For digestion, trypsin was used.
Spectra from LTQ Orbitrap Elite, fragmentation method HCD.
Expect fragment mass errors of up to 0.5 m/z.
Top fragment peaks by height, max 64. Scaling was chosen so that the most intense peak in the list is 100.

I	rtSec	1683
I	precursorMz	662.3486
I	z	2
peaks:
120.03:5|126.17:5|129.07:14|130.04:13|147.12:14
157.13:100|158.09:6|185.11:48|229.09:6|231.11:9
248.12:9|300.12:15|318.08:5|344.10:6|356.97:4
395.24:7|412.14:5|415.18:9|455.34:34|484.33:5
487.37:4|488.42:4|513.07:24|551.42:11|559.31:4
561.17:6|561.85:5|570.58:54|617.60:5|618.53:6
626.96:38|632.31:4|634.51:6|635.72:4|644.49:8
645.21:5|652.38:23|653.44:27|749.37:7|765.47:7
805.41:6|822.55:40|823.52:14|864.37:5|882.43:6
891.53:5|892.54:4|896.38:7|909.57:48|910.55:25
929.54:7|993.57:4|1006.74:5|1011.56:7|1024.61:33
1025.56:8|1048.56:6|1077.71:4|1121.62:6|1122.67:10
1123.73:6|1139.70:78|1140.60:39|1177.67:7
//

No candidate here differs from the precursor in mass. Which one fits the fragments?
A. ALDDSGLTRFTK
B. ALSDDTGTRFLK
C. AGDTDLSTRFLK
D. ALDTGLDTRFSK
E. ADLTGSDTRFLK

(A)
Number of matched b and y ions: 21 for A, 8 for B, 5 for C, 9 for D and 6 for E.

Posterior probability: 99%
Explained peaks: 120.03 (immonium F) | 129.07 (y1-H2O) | 147.12 (y1) | 157.13 (a2) | 185.11 (b2) | 231.11 (y2-NH3) | 248.12 (y2) | 300.12 (b3) | 395.24 (y3) | 415.18 (b4) | 455.34 (y8^2) | 484.33 (b5-H2O) | 513.07 (y9^2) | 551.42 (y4) | 559.31 (b6) | 570.58 (y10^2) | 626.96 (y11^2) | 652.38 (y5) | 653.44 (parent-H2O^2) | 765.47 (y6) | 805.41 (y7-NH3) | 822.55 (y7) | 823.52 (y7 M+1) | 891.53 (y8-H2O) | 909.57 (y8) | 910.55 (y8 M+1) | 929.54 (b9) | 1024.61 (y9) | 1025.56 (y9 M+1) | 1048.56 (a10) | 1121.62 (y10-H2O) | 1139.70 (y10) | 1140.60 (y10 M+1) | 1177.67 (b11)